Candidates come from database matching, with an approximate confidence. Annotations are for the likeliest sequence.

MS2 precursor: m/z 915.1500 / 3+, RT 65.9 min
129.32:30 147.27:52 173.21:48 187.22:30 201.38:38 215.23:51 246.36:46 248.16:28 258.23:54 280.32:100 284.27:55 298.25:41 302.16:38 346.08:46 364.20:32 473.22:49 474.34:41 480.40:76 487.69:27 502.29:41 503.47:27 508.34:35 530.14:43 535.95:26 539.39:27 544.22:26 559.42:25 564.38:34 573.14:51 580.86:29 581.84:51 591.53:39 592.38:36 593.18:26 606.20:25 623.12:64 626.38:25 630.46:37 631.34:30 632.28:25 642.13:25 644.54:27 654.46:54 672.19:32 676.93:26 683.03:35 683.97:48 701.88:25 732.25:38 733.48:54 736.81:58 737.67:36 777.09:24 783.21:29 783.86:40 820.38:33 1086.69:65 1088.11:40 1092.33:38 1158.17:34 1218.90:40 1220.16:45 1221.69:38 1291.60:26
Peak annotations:
147.27: y1 +K
246.36: y2 +V
580.86: y10^2+
346.08: b5^2+
487.69: b8^2+ +GEP
1086.69: b9 +I
544.22: b9^2+
642.13: b11^2+ +PV
129.32: y1-18
215.23: a2
Best candidate: EIYFHGEPIPVTVTVTNNTDK[Carbamyl]VVK
P(correct): 0.80
Not ruled out: EIYFHGEPIPVTVTVTNNTDKVVK[Carbamyl] - 0.05
Species: Mus musculus

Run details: Biological source: Mus musculus. Proteins were cut into peptides with trypsin. Precursors were fragmented using HCD; instrument: Orbitrap Fusion Lumos. Expect fragment mass errors of up to 0.5 m/z.